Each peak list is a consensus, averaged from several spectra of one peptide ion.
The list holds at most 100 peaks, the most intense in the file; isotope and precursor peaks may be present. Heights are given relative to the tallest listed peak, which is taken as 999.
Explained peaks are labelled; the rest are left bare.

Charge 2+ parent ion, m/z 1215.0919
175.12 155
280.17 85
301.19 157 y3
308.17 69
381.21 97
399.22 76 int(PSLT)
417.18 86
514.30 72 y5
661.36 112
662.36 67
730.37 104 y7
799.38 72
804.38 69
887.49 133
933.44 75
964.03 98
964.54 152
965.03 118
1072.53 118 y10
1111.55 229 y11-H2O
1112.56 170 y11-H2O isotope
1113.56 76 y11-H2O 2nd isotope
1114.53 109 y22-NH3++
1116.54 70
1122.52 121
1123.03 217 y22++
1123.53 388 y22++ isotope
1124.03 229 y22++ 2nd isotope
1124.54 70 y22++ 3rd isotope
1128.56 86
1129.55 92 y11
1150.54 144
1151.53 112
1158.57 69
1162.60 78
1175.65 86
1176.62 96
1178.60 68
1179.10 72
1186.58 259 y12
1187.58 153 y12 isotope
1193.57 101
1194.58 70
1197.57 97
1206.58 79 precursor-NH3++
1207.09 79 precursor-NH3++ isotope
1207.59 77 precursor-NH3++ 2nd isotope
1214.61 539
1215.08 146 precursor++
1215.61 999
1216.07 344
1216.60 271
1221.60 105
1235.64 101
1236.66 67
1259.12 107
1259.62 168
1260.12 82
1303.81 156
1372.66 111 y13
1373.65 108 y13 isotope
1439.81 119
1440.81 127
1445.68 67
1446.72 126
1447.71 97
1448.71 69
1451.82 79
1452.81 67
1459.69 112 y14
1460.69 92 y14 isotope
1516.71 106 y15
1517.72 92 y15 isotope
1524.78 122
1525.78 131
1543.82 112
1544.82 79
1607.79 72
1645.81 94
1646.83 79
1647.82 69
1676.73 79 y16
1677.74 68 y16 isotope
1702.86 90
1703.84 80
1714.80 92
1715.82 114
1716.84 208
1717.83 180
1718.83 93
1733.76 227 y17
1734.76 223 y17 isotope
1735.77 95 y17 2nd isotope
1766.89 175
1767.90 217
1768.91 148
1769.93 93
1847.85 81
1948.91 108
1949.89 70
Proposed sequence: LAPSLTLGC[Carbamidomethyl]GSWGGNS[Formyl]ISENVGPK (confidence 95%)
Modifications: carbamidomethylation on C9 and formylation on S16; Molecular formula: C104H165N29O36S; Matched intensity: 32%; Bonds covered: 12 of 23; Protein match: Bifunctional aldehyde-alcohol dehydrogenase AdhE (adhE, P0A9Q7); Location: 413-436; Protein's organism: Escherichia coli; Order taken from the database: L1-A2, P3-L7, N15-I17, S18-E19, N20-V21, G22-K24

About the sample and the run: Sample organism: Escherichia coli. Ion dissociation was performed by HCD.